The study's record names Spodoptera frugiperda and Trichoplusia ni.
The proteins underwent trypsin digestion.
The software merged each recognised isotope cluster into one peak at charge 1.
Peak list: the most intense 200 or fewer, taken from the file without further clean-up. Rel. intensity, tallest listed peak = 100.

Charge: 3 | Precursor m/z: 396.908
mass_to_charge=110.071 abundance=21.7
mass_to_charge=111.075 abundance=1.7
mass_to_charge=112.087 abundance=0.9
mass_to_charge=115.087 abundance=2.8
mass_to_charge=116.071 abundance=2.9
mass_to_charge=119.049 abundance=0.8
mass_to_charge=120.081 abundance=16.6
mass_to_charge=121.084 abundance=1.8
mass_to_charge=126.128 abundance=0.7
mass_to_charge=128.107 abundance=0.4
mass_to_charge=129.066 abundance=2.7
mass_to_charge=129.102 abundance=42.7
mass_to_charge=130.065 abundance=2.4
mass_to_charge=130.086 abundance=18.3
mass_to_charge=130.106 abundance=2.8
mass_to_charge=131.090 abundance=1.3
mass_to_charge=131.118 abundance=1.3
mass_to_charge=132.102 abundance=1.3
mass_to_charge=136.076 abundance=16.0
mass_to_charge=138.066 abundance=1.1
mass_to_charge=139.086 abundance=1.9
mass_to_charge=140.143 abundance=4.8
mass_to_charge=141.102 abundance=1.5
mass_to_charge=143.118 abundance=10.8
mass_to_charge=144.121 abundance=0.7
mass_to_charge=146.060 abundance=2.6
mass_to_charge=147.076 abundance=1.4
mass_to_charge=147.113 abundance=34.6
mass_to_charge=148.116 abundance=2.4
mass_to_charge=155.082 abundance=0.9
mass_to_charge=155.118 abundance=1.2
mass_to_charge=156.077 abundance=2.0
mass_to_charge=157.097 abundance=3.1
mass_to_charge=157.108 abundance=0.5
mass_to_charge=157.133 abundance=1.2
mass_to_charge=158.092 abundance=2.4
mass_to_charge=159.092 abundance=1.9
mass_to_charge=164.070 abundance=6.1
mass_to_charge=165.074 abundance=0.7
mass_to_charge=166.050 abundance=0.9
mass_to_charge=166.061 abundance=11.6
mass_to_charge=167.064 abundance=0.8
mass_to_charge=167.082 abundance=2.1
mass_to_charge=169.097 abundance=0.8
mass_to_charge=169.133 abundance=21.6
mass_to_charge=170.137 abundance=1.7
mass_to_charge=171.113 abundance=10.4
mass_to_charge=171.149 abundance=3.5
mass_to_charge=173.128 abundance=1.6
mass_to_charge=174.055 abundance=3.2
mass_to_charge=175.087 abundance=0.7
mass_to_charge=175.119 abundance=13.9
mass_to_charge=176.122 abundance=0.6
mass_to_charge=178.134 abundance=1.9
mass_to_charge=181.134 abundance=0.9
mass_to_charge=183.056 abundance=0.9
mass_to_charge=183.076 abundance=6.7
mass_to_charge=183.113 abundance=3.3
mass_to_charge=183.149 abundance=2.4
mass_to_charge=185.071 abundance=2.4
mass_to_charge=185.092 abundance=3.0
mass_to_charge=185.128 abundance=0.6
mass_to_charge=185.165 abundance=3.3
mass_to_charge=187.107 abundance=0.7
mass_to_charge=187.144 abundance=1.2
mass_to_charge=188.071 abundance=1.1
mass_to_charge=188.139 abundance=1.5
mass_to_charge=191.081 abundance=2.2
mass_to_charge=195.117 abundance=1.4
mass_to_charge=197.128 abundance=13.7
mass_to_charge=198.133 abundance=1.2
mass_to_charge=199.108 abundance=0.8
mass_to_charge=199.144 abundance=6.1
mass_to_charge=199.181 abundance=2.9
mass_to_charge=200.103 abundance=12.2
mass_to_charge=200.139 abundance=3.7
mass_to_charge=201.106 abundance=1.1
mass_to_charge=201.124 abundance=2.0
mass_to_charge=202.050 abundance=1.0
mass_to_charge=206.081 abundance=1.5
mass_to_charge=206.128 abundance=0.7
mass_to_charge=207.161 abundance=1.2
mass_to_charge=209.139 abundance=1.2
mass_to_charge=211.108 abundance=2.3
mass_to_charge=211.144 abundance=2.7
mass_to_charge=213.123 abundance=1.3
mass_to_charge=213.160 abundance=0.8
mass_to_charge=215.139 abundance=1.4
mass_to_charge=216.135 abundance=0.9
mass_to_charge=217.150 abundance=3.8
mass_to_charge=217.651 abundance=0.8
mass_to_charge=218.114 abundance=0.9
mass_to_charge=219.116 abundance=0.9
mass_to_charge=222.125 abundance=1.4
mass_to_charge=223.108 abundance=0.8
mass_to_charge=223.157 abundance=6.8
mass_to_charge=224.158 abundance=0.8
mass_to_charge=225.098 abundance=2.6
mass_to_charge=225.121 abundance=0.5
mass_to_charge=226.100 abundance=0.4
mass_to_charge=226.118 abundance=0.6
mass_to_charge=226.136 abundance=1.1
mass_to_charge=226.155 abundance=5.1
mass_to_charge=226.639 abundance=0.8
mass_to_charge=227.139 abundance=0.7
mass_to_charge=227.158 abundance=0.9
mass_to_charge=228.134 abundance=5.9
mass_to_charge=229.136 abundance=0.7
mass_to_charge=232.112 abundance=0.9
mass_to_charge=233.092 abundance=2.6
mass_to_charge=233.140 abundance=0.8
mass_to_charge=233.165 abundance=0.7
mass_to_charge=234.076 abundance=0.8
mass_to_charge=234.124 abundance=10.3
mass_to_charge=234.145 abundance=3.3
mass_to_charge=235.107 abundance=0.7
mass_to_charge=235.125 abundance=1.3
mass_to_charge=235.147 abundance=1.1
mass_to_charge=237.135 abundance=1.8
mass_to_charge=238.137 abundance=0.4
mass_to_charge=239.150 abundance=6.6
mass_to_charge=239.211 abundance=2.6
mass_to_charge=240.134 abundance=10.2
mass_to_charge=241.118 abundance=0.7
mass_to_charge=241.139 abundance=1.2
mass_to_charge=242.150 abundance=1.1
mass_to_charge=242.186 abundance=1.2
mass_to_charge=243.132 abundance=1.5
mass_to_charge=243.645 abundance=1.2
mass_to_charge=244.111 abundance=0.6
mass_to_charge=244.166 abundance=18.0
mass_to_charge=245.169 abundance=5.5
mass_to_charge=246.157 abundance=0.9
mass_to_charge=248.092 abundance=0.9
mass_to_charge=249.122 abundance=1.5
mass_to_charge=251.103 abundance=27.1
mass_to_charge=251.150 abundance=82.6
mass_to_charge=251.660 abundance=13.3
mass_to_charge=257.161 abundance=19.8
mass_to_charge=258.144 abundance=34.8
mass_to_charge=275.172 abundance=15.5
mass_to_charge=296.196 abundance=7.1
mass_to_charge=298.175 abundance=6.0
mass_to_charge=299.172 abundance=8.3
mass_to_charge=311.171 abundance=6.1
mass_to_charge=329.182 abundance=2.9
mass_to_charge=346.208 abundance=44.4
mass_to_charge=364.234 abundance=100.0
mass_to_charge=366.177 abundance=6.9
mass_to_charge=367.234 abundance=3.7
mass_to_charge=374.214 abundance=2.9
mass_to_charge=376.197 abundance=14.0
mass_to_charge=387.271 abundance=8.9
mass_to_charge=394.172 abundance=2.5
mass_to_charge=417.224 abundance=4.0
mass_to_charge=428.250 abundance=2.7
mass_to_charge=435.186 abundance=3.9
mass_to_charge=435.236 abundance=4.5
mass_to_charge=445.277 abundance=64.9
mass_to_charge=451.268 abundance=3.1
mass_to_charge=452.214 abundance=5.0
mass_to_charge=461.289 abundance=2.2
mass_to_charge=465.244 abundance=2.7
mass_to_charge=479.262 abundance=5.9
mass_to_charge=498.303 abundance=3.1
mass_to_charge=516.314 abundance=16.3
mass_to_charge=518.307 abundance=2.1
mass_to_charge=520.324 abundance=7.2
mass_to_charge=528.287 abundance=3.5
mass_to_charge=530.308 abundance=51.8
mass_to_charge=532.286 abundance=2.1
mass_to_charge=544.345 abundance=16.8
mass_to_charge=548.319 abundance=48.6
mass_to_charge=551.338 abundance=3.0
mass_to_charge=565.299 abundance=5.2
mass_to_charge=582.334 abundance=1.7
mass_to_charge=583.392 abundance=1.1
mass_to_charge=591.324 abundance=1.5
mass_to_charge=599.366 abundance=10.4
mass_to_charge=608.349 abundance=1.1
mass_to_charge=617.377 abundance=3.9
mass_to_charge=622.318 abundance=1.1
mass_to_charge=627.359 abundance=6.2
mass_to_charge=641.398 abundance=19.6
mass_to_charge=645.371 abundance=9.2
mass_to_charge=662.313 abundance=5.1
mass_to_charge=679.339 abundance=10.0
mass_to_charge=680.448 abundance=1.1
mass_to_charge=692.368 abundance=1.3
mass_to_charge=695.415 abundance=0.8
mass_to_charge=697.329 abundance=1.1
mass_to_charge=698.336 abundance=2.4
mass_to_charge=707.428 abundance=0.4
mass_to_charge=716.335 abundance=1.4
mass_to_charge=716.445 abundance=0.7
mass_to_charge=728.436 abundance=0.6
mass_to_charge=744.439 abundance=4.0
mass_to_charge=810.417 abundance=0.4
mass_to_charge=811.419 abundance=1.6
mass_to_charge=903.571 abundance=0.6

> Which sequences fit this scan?
IHLPSPVVAQK
Chance of being right: 99%

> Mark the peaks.
imm(H) (110.071), imm(H) M+1 (111.075), y(1)-H2O (129.102), y(1)-NH3 (130.086), y(1)-H2O M+1 (130.106), y(1)-NH3 M+1 (131.090), int(VA-CO) (143.118), int(VA-CO) M+1 (144.121), y(1) (147.113), y(1) M+1 (148.116), int(PS-CO) (157.097), int(PS-H2O) (167.082), int(PV-CO) (169.133), int(PV-CO) M+1 (170.137), int(VA) (171.113), int(VV-CO) (171.149), int(LP-CO) (183.149), int(PS) (185.092), int(PV) (197.128), int(PV) M+1 (198.133), int(VV) (199.144), int(AQ) (200.103), int(AQ) M+1 (201.106), int(LP) (211.144), a(2) (223.157), b(2)-H2O (233.140), b(2) (251.150), y(2)-H2O (257.161), y(2)-NH3 (258.144), y(2) (275.172), int(PVV) (296.196), int(LPS) (298.175), int(VAQ) (299.172), y(3)-NH3 (329.182), y(3) (346.208), b(3) (364.234), int(PVVA) (367.234), y(4)-NH3 (428.250), int(HLPS) (435.236), y(4) (445.277), b(4) (461.289), a(5) (520.324), b(5)-H2O (530.308), y(5) (544.345), b(5) (548.319), a(6) (617.377), b(6)-H2O (627.359), y(6) (641.398), b(6) (645.371), a(7) (716.445), y(7) (728.436), b(7) (744.439)

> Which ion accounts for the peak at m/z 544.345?
At m/z 544.345 the ion is y(5), which denotes the last 5 residues (VVAQK), charge 1+.

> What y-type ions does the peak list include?
y1, y2, y3, y4, y5, y6 and y7.

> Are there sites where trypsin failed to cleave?
There are none.